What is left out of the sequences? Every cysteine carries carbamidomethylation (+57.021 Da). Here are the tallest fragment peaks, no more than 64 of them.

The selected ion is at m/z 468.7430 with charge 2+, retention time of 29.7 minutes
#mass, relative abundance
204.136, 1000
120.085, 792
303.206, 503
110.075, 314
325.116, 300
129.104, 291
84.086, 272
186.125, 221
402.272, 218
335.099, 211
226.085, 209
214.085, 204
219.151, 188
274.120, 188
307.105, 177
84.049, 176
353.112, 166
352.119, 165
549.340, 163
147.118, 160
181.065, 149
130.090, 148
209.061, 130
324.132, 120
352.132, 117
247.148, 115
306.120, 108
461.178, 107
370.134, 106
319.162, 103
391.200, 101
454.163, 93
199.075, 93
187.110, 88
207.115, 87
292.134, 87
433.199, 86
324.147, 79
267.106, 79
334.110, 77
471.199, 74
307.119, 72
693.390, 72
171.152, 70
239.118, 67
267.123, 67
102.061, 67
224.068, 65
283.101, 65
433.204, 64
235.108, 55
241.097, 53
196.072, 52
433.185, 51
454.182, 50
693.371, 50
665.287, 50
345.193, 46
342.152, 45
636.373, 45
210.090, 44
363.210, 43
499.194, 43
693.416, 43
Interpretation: ENGSFVVGK - 0.99
Bond coverage: 6 of 8 | Residues the ladder does not order: E1-N2, G8-K9
Fragment ions: 186.125 y2-H2O; 187.110 y2-NH3; 204.136 y2; 226.085 b2-H2O; 283.101 b3-H2O; 303.206 y3; 370.134 b4-H2O; 391.200 int(GSFV); 402.272 y4; 549.340 y5; 636.373 y6; 693.390 y7

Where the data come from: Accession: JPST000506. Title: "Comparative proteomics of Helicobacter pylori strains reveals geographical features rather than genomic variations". Recorded for this sample: organism: Helicobacter pylori. For digestion, trypsin was used.